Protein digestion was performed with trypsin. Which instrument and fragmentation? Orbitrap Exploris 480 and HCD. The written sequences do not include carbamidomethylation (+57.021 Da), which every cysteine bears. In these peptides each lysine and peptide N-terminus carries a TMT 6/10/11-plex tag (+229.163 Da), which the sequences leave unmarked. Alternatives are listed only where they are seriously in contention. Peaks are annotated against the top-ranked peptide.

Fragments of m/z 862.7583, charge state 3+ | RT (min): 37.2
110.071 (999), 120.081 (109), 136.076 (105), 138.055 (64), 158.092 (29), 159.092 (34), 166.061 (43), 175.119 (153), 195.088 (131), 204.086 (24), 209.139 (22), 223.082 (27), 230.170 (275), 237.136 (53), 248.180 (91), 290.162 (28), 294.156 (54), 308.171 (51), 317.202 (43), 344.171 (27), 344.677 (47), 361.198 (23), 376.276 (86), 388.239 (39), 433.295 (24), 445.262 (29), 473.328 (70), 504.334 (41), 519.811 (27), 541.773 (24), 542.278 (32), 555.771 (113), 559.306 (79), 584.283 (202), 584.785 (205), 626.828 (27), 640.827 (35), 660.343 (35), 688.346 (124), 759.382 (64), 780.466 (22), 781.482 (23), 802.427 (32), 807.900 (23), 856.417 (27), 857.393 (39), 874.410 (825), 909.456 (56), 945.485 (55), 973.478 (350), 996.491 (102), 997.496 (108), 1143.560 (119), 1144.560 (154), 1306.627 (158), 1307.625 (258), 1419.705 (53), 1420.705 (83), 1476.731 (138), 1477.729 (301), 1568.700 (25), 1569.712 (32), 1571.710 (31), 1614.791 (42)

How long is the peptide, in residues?
It has 21 residues.

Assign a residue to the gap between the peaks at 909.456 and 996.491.
Gap of 87.035 observed, consistent with residue mass 87.032 for serine (S).

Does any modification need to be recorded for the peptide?
Nope.

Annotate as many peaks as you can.
175.12 -> y(1)+; 361.20 -> y(2)+; 909.46 -> y(7)+; 996.49 -> y(8)+; 1143.56 -> y(9)+; 1306.63 -> y(10)+; 1419.71 -> y(11)+; 1476.73 -> y(12)+; 317.20 -> b(1)+; 388.24 -> b(2)+; 445.26 -> b(3)+; 559.31 -> b(4)+; 688.35 -> b(5)+; 759.38 -> b(6)+; 874.41 -> b(7)+; 973.48 -> b(8)+; 555.77 -> b(9)++; 584.28 -> b(10)++; 640.83 -> b(11)++; 158.09 -> y(1)-NH3+; 344.17 -> y(2)-NH3+; 542.28 -> b(4)-NH3+; 945.49 -> a(8)+; 195.09 -> internal HG; 209.14 -> internal VH-CO; 237.14 -> internal VH; 294.16 -> internal VHG; 308.17 -> internal HGI; 110.07 -> immonium H; 120.08 -> immonium F; 136.08 -> immonium Y; 159.09 -> immonium W; 230.17 -> cleaved tag; 584.79 -> b(10)++ 13C; 997.50 -> y(8)+ 13C; 1144.56 -> y(9)+ 13C; 1420.71 -> y(11)+ 13C

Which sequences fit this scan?
SAGNEADVHGIYFSGNTYLWR, probability 99%

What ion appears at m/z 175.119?
At m/z 175.119 the ion is y(1)+, which denotes the last residue (R), charge 1+.